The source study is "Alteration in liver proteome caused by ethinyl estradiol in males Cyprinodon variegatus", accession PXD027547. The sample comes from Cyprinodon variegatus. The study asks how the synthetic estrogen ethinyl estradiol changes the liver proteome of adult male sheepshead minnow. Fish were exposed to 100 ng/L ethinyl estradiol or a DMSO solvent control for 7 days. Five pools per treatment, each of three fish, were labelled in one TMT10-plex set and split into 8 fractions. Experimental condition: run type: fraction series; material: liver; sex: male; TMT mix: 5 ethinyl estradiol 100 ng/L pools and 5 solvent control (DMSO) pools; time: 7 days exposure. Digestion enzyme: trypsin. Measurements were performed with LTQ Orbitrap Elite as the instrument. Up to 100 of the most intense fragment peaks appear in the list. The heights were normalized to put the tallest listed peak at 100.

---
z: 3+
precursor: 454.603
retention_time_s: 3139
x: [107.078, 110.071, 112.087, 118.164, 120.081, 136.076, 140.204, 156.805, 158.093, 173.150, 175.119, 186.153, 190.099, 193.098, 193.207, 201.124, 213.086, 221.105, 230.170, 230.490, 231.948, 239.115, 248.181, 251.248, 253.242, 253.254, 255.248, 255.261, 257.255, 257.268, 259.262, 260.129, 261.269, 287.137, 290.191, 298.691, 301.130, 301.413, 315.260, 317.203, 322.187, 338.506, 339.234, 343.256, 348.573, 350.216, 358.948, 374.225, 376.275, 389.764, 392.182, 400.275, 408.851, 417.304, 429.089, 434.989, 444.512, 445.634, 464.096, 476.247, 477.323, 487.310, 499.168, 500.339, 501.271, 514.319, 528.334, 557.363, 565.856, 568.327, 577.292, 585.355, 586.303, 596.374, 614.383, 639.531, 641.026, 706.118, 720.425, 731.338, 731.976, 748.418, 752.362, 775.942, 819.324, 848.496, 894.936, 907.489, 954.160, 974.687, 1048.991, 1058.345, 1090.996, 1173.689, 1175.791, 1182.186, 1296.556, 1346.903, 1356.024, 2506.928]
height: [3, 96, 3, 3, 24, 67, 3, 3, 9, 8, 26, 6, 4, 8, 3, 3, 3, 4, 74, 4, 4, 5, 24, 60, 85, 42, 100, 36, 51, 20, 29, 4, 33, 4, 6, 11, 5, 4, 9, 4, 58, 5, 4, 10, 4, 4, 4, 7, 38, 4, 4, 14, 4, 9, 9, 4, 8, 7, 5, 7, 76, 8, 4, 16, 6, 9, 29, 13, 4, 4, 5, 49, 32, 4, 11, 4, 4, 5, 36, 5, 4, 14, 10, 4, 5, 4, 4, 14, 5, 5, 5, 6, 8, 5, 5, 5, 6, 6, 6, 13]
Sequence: (tmt)-IGQGYHTK(tmt)
ID confidence: very high, 99%
Elemental formula: C56[13C]8H102N14[15N]2O16 | Monoisotopic mass: 1360.7869 Da | Share of listed intensity explained: 37% | Residues whose order the peaks leave open: none
Interpreted peaks: imm. H = 110.071, y(2)+ = 477.323, tag ion = 230.170, imm. Y = 136.076, b(4)+ = 585.355, y(1)+ = 376.275, a(5)+ = 720.425, b(3)+ = 528.334, a(3)+ = 500.339, b(5)+ = 748.418, b(2)+ = 400.275, a(4)+ = 557.363, y(3)+ = 614.383, y(3)-H2O++ = 298.691, b(1)+ = 343.256, a(1)+ = 315.260, y(7)-H2O++ = 501.271, b(4)-NH3+ = 568.327, y(3)-H2O+ = 596.374